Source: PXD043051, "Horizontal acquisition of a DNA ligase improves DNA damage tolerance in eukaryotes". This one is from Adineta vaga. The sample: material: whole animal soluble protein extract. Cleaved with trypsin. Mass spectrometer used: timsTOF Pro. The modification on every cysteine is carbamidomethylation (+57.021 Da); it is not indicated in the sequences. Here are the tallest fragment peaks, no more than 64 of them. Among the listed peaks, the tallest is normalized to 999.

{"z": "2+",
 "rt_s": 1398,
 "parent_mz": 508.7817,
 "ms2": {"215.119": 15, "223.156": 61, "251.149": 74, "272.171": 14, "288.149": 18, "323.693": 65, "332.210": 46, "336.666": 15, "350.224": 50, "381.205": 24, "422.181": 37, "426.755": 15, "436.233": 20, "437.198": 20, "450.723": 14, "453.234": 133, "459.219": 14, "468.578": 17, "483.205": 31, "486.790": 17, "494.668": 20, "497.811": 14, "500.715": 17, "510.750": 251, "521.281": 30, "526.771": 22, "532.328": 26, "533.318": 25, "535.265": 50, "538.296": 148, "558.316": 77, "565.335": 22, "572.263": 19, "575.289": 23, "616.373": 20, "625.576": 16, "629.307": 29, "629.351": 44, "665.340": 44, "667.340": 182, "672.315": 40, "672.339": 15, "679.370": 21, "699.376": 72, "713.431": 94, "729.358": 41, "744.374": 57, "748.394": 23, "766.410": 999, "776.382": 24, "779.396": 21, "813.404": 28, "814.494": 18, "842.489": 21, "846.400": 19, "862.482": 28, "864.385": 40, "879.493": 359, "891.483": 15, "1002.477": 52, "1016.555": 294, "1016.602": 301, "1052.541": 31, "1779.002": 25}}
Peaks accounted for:
538.296	y_4
667.340	y_5
766.410	y_6
879.493	y_7
251.149	b_2
350.224	b_3
679.370	b_6
748.394	y_6-H2O
332.210	b_3-H2O
223.156	a_2
1016.555	precursor
Interpretation: HIVESLYR - 0.99
Modified residues: none
Elemental formula: C46H73N13O13
Precursor mass error: +3.7 ppm
Explained intensity: 51%
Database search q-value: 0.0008
Neutral mass: 1015.549 Da